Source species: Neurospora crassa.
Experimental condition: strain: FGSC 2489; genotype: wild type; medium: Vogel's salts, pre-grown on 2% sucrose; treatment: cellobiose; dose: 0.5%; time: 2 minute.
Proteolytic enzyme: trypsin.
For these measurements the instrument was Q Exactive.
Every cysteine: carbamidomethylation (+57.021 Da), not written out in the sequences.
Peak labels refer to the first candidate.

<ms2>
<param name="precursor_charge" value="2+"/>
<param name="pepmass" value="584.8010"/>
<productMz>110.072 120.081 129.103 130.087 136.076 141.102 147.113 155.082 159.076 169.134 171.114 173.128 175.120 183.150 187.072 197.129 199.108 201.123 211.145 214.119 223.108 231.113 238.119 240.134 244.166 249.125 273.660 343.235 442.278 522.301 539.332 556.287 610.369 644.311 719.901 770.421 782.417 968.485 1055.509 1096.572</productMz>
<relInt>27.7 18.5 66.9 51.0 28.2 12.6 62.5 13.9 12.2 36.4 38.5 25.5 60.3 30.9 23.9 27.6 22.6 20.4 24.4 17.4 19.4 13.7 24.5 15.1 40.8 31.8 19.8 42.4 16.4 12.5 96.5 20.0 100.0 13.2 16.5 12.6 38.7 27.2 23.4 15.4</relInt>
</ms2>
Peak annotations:
| m/z | ion |
|---|---|
| 173.128 | a_2 |
| 175.120 | y_1 |
| 201.123 | b_2 |
| 240.134 | b_3-18 |
| 442.278 | y_4 |
| 522.301 | y_5-17 |
| 539.332 | y_5 |
| 610.369 | y_6 |
| 782.417 | y_8 |
| 968.485 | y_10 |
| 1055.509 | y_11 |
Top candidate: ISGEGDAPPLGR
Chance of being right: 0.99
Error: -0.8 ppm | Bonds covered: 7 of 11 | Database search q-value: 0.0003 | Taxon: Neurospora crassa | Precursor neutral mass: 1167.587 Da | Order taken from the database: G3-E4, G5-D6, P9-G11